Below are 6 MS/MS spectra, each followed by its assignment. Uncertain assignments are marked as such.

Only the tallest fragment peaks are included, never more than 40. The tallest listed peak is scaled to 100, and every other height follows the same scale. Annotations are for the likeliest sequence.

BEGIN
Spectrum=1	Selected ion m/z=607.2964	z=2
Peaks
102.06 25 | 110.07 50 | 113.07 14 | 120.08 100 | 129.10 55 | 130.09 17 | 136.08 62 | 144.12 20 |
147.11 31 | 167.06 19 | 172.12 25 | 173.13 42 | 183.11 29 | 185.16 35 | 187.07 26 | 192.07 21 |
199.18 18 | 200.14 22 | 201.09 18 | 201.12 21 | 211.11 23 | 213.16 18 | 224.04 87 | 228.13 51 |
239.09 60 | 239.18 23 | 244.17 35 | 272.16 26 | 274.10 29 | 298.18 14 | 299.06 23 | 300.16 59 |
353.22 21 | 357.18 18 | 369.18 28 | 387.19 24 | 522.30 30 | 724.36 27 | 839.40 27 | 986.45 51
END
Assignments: 120.08 imm. F; 136.08 imm. Y; 200.14 a2; 211.11 b2-NH3; 228.13 b2; 274.10 int(SN(deam)A); 300.16 int(N(deam)AL); 387.19 int(SN(deam)AL); 522.30 y4; 724.36 y6; 839.40 y7; 986.45 y8
Leading candidate: LNFDSN(deam)ALYR
Match confidence: 80%
Also possible: none found
Measured neutral mass: 1212.578 Da

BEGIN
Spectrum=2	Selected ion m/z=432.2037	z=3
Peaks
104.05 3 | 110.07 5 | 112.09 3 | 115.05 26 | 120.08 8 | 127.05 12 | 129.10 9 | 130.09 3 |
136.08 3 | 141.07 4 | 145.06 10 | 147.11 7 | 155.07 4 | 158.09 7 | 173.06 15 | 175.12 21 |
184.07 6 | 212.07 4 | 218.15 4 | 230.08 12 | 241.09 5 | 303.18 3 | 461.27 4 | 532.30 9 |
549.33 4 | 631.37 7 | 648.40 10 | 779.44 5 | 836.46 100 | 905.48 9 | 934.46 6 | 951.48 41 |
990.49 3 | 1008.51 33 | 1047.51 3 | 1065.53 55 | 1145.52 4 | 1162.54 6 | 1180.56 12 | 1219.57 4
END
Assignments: 104.05 imm. M; 112.09 imm. R-NH3; 115.05 b2; 120.08 imm. F; 145.06 int(GD-CO); 158.09 y1-NH3; 173.06 int(GD); 175.12 y1; 212.07 b3-H2O; 230.08 b3; 461.27 y3-NH3; 532.30 y4-NH3; 549.33 y4; 631.37 y5-NH3; 648.40 y5; 779.44 y6; 836.46 y7; 934.46 y8-NH3; 951.48 y8; 1008.51 y9; 1065.53 y10; 1162.54 y11-H2O; 1180.56 y11; 1219.57 y12-H2O
Leading candidate: GGDGGN(deam)GMVAFRR
Match confidence: 98%
Also possible: none found
Chemical formula: C52H83N19O18S | Cleavages seen: 9 of 12 | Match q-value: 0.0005 | Measured neutral mass: 1293.589 Da

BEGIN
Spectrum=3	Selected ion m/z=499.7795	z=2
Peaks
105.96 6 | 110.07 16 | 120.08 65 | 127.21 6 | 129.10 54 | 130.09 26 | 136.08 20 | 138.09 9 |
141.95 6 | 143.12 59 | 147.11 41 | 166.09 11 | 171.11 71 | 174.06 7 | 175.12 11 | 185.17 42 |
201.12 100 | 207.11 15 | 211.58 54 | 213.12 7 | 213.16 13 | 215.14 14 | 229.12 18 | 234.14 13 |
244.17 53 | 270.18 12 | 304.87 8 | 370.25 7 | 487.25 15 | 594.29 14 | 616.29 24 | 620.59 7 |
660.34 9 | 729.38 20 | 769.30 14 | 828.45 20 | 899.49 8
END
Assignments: 129.10 y1-H2O; 130.09 y1-NH3; 143.12 a2; 147.11 y1; 171.11 b2; 244.17 y2; 270.18 b3; 487.25 y5; 616.29 y6; 729.38 y7; 828.45 y8; 899.49 y9
Leading candidate: VAVLEGGEPK
Match confidence: 99%
Also possible: none found
Chemical formula: C44H75N11O15 | Cleavages seen: 7 of 9 | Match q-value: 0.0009 | Measured neutral mass: 997.544 Da

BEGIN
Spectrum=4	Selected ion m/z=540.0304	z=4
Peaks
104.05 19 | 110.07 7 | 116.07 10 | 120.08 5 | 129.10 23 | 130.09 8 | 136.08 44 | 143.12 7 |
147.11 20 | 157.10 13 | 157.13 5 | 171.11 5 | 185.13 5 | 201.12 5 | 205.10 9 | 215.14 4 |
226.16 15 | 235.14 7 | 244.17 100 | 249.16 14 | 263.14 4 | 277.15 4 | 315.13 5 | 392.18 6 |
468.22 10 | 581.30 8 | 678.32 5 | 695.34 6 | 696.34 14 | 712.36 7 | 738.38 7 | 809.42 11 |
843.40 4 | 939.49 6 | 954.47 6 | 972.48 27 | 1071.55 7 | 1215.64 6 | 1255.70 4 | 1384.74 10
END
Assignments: 104.05 imm. M; 110.07 imm. H; 129.10 y1-H2O; 130.09 y1-NH3; 136.08 imm. Y; 143.12 a2; 147.11 y1; 171.11 b2; 201.12 int(LS); 226.16 y2-H2O; 235.14 y4-H2O^2+; 244.17 y2; 249.16 int(YL-CO); 263.14 int(VY); 277.15 int(YL); 315.13 int(NGE(me)); 392.18 int(YLD); 468.22 int(SHKD); 695.34 b7-NH3; 712.36 b7; 843.40 b8; 939.49 y8; 1215.64 y10
Leading candidate: LGINGE(me)NMVYLDLSHKDPK
Match confidence: 35%
Also possible: none found
Measured neutral mass: 2156.092 Da

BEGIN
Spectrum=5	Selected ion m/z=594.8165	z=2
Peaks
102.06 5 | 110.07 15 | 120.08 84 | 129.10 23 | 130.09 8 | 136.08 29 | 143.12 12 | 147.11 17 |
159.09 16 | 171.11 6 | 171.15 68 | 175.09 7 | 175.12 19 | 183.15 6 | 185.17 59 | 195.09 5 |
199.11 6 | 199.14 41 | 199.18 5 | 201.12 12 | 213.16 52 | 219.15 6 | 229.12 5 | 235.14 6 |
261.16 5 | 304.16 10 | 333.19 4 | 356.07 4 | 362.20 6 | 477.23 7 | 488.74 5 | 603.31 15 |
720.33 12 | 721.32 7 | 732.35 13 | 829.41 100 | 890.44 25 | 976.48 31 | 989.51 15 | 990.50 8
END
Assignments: -
Leading candidate: no reliable match
Measured neutral mass: 1187.618 Da

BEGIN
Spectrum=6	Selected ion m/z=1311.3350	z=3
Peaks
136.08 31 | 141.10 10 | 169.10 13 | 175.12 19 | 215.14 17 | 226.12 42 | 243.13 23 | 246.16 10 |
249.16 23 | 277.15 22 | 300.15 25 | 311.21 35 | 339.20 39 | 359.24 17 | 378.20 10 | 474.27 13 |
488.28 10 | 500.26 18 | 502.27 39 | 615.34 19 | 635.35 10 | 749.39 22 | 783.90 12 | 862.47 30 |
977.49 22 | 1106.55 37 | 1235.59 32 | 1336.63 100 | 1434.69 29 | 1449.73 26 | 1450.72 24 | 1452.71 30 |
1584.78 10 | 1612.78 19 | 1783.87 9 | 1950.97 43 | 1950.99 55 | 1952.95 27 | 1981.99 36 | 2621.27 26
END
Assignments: 136.08 imm. Y; 141.10 int(PA-CO); 169.10 int(PA); 175.12 y1; 215.14 int(LT); 226.12 int(PQ); 243.13 int(IE); 246.16 y2; 249.16 a2; 277.15 b2; 300.15 int(IEG); 339.20 int(PQL); 359.24 y3; 378.20 b3; 488.28 y4; 502.27 int(PAGLY); 635.35 y5; 749.39 y6; 783.90 b15-NH3^2+; 862.47 y7; 977.49 y8; 1106.55 y9; 1235.59 y10; 1336.63 y11; 1449.73 y12; 1452.71 b14-H2O; 1612.78 y13; 1950.97 y17; 1981.99 b19
Leading candidate: YLTAGE(me)SHGPQLTTIIEGVPAGLYITEEDINFELAR
Match confidence: 30%
Also possible: none found
Measured neutral mass: 3930.983 Da

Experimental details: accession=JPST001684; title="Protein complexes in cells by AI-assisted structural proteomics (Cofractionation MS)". Species of origin: Bacillus subtilis subsp. subtilis str. 168. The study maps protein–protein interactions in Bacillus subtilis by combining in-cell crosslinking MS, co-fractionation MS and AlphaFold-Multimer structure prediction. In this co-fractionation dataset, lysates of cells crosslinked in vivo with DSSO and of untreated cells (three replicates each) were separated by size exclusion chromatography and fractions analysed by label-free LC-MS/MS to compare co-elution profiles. The digesting enzyme was trypsin. Acquired on Q Exactive.